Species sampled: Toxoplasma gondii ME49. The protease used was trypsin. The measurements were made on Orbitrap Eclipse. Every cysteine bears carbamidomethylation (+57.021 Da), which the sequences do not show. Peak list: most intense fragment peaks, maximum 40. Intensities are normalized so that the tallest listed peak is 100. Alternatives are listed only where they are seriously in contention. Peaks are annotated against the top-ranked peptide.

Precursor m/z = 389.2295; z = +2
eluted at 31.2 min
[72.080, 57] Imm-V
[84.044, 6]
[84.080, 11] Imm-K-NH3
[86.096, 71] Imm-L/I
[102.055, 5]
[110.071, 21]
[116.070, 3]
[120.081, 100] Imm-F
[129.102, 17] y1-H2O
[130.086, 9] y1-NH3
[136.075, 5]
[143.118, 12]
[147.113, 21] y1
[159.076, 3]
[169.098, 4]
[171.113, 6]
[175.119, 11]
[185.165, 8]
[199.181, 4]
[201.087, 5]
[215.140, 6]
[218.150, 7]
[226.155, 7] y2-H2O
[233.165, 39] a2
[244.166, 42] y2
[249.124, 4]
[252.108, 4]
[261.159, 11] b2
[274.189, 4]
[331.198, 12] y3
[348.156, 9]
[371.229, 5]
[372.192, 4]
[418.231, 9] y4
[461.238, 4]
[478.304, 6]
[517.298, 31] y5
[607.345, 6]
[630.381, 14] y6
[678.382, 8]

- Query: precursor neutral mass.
  776.444 Da, obtained as 2 × (m/z − 1.00728).

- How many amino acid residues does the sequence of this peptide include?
  7 residues.

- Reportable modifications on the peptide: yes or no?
  No, none to report.

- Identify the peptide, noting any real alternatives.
  FLVSSPK
How sure: confident

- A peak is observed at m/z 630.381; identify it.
  m/z 630.381, ion y6, the last 6 residues (LVSSPK), charge 1+.